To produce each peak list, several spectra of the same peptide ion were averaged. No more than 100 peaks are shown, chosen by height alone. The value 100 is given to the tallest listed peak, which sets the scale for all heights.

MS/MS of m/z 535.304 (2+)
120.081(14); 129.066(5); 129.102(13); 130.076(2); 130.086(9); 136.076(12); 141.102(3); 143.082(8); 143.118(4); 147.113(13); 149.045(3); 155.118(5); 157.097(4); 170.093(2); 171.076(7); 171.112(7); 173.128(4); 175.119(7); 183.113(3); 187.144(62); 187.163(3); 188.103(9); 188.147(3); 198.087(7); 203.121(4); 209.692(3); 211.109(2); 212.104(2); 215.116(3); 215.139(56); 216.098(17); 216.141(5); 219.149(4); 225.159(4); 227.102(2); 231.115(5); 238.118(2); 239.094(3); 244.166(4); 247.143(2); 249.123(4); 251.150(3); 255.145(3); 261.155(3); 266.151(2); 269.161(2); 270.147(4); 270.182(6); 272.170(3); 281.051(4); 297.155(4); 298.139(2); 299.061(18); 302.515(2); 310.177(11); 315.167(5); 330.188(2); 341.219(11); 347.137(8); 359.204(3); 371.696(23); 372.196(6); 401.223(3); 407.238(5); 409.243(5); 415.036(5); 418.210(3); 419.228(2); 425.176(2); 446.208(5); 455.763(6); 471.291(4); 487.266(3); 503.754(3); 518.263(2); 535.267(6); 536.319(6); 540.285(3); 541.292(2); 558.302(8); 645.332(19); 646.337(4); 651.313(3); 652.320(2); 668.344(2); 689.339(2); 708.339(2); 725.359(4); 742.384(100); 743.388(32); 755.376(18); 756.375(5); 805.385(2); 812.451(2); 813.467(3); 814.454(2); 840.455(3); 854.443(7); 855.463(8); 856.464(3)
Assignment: TLIPSAQSPR
How sure: high, 99%
Competing matches: nothing close
Mods: none
Molecular formula: C46H80N14O15
Calculated monoisotopic mass: 1068.5928 Da
Backbone bonds with an ion: 8 of 9
Order taken from the database: T1-L2
Labelled peaks:
y7 742.384
a2 187.144
b2 215.139
y7 M+1 743.388
y7^2 371.696
y6 645.332
int. QS 216.098
int. QS-CO 188.103
y8 855.463
y5 558.302
int. QS-H2O 198.087
y1 175.119
y7^2 M+1 372.196
b2 M+1 216.141
y7-NH3 725.359
y6 M+1 646.337
y4 487.266
y5-H2O 540.285
y2-NH3 255.145
y8 M+1 856.464
y3 359.204
y2 272.170
a2 M+1 188.147
y5-H2O M+1 541.292
y8-H2O^2 419.228

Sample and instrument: The analysed material came from Escherichia coli. Fragmented using HCD.